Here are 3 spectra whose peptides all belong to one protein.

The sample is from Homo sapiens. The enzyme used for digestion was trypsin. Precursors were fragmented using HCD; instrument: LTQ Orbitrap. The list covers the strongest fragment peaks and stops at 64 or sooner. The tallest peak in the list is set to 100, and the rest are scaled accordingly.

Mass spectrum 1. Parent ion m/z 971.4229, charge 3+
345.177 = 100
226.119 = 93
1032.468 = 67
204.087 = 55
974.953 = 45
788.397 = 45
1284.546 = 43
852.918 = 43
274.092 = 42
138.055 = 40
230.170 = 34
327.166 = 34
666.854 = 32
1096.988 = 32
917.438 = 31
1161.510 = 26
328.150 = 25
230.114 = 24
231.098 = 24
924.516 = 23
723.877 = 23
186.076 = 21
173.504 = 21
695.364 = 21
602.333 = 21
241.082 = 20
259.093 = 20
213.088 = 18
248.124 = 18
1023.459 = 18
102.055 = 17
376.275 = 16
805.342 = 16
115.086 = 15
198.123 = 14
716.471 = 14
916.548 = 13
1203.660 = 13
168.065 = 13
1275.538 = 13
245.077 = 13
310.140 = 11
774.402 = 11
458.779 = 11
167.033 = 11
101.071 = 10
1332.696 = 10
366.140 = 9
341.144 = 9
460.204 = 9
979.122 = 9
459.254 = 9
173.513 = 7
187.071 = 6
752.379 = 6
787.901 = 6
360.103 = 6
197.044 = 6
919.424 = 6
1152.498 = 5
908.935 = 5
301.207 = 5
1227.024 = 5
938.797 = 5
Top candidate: (+229.16)-K(+229.16)EAEGTEEGGEEEDDEEMDPQT
Confidence: near certain, 99%
Alternative assignments: none found
Fragment annotation:
248.124,y2
345.177,y3
460.204,y4
716.471,b2
916.548,b4
458.779,b4++
1203.660,b7
602.333,b7++
1332.696,b8
666.854,b8++
695.364,b9++
723.877,b10++
788.397,b11++
852.918,b12++
917.438,b13++
974.953,b14++
1032.468,b15++
1096.988,b16++
1161.510,b17++
1227.024,b18++
1284.546,b19++
102.055,y1-H2O
230.114,y2-H2O
231.098,y2-NH3
327.166,y3-H2O
328.150,y3-NH3
908.935,b13-NH3++
1023.459,b15-H2O++
1152.498,b17-H2O++
1275.538,b19-H2O++
187.071,int. EG
198.123,int. PQ-CO
213.088,int. DP
226.119,int. PQ
241.082,int. EE-H2O
245.077,int. ED
259.093,int. EE
341.144,int. DPQ
360.103,int. EDD
101.071,imm(Q)
230.170,whole tag

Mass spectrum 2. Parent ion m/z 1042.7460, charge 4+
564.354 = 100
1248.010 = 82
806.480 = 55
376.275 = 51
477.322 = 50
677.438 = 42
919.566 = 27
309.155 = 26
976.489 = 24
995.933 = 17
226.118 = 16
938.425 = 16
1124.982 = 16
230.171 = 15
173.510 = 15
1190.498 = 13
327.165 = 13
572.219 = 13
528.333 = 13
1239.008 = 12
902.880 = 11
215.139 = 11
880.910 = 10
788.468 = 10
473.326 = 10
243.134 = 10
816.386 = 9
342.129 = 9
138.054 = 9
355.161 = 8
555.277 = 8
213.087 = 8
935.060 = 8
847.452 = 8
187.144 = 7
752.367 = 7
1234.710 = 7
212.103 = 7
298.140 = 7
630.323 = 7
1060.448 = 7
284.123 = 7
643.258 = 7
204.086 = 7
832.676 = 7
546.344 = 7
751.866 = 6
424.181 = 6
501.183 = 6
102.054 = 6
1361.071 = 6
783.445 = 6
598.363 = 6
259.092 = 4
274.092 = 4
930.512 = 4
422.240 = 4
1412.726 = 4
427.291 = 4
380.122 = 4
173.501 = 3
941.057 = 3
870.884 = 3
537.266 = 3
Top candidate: RK(+229.16)EAEGTEEGGEEEDDEEMDPQTIDSLIELSTK(+229.16)
Confidence: near certain, 99%
Alternative assignments: none found
Fragment annotation:
376.275,y1
477.322,y2
564.354,y3
677.438,y4
806.480,y5
919.566,y6
1234.710,y9
215.139,b3+++
630.323,b9++
751.866,b12++
816.386,b13++
880.910,b14++
938.425,b15++
995.933,b16++
1060.448,b17++
1124.982,b18++
1190.498,b19++
1248.010,b20++
941.057,b23+++
546.344,y3-H2O
788.468,y5-H2O
1239.008,b20-H2O++
213.087,int. DP
226.118,int. PQ
243.134,int. IE
259.092,int. EE
309.155,int. PQT-H2O
327.165,int. PQT
555.277,int. PQTID
102.054,imm(E)
230.171,whole tag
752.367,b12++ 13C

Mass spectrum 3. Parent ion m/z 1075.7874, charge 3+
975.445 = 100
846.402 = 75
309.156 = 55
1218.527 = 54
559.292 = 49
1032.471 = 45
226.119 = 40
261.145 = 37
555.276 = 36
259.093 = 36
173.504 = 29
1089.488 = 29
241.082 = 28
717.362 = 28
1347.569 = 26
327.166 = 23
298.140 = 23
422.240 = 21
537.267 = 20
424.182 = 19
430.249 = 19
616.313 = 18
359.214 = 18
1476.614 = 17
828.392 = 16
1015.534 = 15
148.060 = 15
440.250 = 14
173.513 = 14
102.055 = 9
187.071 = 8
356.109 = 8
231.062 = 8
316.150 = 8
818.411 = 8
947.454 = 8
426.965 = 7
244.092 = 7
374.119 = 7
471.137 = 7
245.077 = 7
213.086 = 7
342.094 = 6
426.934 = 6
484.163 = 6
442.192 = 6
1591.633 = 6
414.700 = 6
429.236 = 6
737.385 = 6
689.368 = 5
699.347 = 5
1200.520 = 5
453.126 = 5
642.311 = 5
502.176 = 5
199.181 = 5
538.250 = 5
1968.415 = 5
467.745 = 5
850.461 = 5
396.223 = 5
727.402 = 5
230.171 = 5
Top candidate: (+229.16)-EAEGTEEGGEEEDDEEMDPQTIDSLIE
Confidence: near certain, 99%
Alternative assignments: none found
Fragment annotation:
148.060,y1
261.145,y2
689.368,y6
1015.534,y9
359.214,b1
430.249,b2
559.292,b3
616.313,b4
717.362,b5
846.402,b6
975.445,b7
1032.471,b8
1089.488,b9
1218.527,b10
1347.569,b11
1476.614,b12
1591.633,b13
699.347,b5-H2O
828.392,b6-H2O
1200.520,b10-H2O
818.411,a6
947.454,a7
187.071,int. EG
213.086,int. DP
226.119,int. PQ
231.062,int. DD
241.082,int. EE-H2O
244.092,int. EGG
245.077,int. ED
259.093,int. EE
298.140,int. IDS-H2O
309.156,int. PQT-H2O
316.150,int. IDS
327.166,int. PQT
356.109,int. EED-H2O
374.119,int. EED
429.236,int. IDSL
440.250,int. PQTI
442.192,int. DPQT
555.276,int. PQTID
642.311,int. PQTIDS
102.055,imm(E)
230.171,whole tag

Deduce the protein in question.
Neurosecretory protein VGF (VGF, O15240).

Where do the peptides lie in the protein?
RKEAEGTEEGGEEEDDEEMDPQTIDSLIELSTK (429-461), KEAEGTEEGGEEEDDEEMDPQT (430-451), EAEGTEEGGEEEDDEEMDPQTIDSLIE (431-457).

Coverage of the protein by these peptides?
A total of 33 of 615 residues (5%).